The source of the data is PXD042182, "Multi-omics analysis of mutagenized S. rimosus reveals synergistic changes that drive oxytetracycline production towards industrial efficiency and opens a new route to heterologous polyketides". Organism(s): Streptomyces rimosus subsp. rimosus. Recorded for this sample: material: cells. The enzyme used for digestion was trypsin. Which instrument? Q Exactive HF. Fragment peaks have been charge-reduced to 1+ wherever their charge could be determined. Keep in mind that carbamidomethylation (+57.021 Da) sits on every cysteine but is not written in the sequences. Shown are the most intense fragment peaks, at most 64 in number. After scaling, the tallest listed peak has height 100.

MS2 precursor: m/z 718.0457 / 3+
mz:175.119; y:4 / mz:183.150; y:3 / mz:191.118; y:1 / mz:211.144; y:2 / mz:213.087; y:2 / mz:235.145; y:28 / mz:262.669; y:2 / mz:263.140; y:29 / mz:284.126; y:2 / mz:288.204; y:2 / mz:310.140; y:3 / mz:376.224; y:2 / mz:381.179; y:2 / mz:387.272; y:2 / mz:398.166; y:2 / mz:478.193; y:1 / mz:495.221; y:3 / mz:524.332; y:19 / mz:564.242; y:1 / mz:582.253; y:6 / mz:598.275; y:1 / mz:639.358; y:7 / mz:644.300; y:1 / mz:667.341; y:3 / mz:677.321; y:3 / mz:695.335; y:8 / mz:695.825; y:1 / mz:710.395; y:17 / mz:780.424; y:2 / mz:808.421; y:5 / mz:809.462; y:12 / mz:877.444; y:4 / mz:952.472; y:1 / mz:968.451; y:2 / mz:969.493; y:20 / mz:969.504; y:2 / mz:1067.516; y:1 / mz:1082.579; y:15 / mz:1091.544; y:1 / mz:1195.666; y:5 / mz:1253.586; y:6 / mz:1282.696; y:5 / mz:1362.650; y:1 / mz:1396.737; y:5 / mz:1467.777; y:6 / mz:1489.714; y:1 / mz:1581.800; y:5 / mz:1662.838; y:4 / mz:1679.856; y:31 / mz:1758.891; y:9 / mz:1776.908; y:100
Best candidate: VYLPPDANSLLCVADHVLR
Posterior probability: 0.99
Close rivals: nothing close
Mods: only the fixed ones
Molecular formula: C96H154N26O28S
Monoisotopic mass: 2151.1147 Da
Error: +0.3 ppm
Share of listed intensity explained: 88%
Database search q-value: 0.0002
Order not shown by the fragments: V1-Y2, P5-D6
Peak labels: 175.119: y1+, 288.204: y2+, 387.272: y3+, 524.332: y4+, 262.669: y4++, 639.358: y5+, 710.395: y6+, 809.462: y7+, 969.493: y8+, 1082.579: y9+, 1195.666: y10+, 1282.696: y11+, 1396.737: y12+, 1467.777: y13+, 1679.856: y15+, 1776.908: y16+, 263.140: b2+, 376.224: b3+, 952.472: y8-NH3+, 1662.838: y15-NH3+, 1758.891: y16-H2O+, 667.341: b6-H2O+, 235.145: a2+, 183.150: internal-LP-CO, 211.144: internal-LP, 213.087: internal-PD, 284.126: internal-PDA, 310.140: internal-PPD, 381.179: internal-PPDA, 398.166: internal-PDAN, 495.221: internal-PPDAN, 582.253: internal-PPDANS